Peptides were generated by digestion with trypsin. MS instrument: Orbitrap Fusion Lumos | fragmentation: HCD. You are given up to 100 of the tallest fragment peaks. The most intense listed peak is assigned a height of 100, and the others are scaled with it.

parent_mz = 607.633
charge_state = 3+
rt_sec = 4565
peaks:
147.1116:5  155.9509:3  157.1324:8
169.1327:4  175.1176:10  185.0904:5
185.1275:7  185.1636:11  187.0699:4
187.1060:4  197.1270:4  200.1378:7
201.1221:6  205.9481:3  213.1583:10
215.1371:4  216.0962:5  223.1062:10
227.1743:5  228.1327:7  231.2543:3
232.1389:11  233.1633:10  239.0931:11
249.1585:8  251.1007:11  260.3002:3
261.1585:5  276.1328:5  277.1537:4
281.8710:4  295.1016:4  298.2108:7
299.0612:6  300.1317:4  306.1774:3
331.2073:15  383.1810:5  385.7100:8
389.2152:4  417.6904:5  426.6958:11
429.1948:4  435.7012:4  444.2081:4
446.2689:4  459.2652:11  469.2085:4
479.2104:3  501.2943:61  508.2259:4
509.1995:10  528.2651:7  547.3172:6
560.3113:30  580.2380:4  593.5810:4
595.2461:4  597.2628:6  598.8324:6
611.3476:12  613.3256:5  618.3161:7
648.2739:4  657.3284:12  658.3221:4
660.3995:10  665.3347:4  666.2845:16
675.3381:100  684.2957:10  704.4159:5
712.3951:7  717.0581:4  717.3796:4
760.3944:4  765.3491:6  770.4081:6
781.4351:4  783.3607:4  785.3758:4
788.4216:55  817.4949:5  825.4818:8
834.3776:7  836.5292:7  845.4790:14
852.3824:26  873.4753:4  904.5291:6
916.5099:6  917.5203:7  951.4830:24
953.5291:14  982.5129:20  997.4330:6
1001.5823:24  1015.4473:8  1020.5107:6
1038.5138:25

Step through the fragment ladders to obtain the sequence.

For the precursor at m/z 607.633 in charge state 3+, the neutral mass is 1819.877 Da.

Start at 19.018 (water plus a proton) and follow the y series from the C-terminus:
y1 175.1176: +156.0998 = R
y2 232.1389: +57.0213 = G
y3 331.2073: +99.0684 = V
y4 459.2652: +128.0579 = Q
y5 560.3113: +101.0461 = T
y6 675.3381: +115.0268 = D
y7 788.4216: +113.0835 = L/I
y8 951.4830: +163.0614 = Y
y9 1038.5138: +87.0308 = S
From the last y ion to the intact peptide (MH+): 782.37 = a gap of unknown composition

Reading from the N-terminal end, the b series starts at a proton (1.007):
b2 216.0962: +215.0889 = a gap consistent with N + T, or Q + S
b ion 597.2628: +381.1666 = a gap of unknown composition
b ion 684.2957: +87.0329 = S
b ion 783.3607: +99.0650 = V

Partial sequence: {215.0889}{381.1666}SVSYLDTQVGR. Mass does not tell L from I, so L stands for either.

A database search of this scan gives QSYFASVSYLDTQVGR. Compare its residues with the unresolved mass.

Gap 215.0889 -> QS (215.091)
Gap 381.1666 -> YFA (381.169)
Peptide mass: 1819.874 Da (calculated).

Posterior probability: 99%
Ion assignments:
175.12 y1
187.11 SV internal
200.14 QV-CO internal
216.10 b2
223.11 SY-CO internal
228.13 QV internal
232.14 y2
249.16 YL-CO internal
251.10 SY internal
277.15 YL internal
331.21 y3
385.71 y7-H2O++
444.21 DTQV internal
459.27 y4
469.21 SYFA internal
479.21 SYLD internal
509.20 b4-NH3
560.31 y5
580.24 b5-NH3
597.26 b5
657.33 y6-H2O
666.28 b6-H2O
675.34 y6
684.30 b6
765.35 b7-H2O
770.41 y7-H2O
783.36 b7
788.42 y7
852.38 b8-H2O
951.48 y8
1015.45 b9-H2O
1020.51 y9-H2O
1038.51 y9
Another precursor seems to contribute: ALLANALTSALR (2+, m/z 607.37): b2 185.13, b3 298.21, y4 446.27, y5 547.32, y6 660.40, y8 845.48, y9 916.51